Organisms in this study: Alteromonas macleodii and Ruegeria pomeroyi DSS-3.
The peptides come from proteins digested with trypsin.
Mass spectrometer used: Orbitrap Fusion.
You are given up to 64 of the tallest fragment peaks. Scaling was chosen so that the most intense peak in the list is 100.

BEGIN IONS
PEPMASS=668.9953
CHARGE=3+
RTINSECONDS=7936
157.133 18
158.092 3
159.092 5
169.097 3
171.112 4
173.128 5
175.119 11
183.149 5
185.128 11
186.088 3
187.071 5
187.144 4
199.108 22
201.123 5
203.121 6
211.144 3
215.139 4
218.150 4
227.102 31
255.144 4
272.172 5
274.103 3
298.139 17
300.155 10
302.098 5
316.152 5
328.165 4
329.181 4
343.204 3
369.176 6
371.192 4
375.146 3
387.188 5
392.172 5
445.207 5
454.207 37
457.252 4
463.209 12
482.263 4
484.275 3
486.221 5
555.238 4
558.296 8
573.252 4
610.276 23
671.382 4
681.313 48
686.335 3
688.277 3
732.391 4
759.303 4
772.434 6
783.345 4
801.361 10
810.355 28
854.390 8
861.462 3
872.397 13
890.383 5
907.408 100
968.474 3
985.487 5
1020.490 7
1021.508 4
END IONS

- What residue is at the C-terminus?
  Arginine, i.e. R.

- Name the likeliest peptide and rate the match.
  ALDGESLDALLPEAFANCR (confidence 0.99)

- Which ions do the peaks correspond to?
  907.408 (y8), 681.313 (y6), 454.207 (y8 2+), 227.102 (int PE), 810.355 (y7), 610.276 (y5), 199.108 (int PE-CO), 157.133 (a2), 298.139 (int PEA), 872.397 (b9), 463.209 (y4), 185.128 (b2), 175.119 (y1), 801.361 (b8), 300.155 (b3), 854.390 (b9-H2O), 1020.490 (y9), 187.071 (int GE), 201.123 (int SL), 387.188 (int GESL), 890.383 (y8-NH3), 302.098 (int DGE), 183.149 (int LP-CO), 985.487 (b10), 173.128 (int SL-CO), 392.172 (y3), 445.207 (y8-H2O 2+), 316.152 (int SLD), 486.221 (b5), 573.252 (b6), 783.345 (b8-H2O), 555.238 (b6-H2O), 211.144 (int LP), 686.335 (b7), 186.088 (int AN), 158.092 (y1-NH3), 375.146 (y3-NH3), 274.103 (int GES)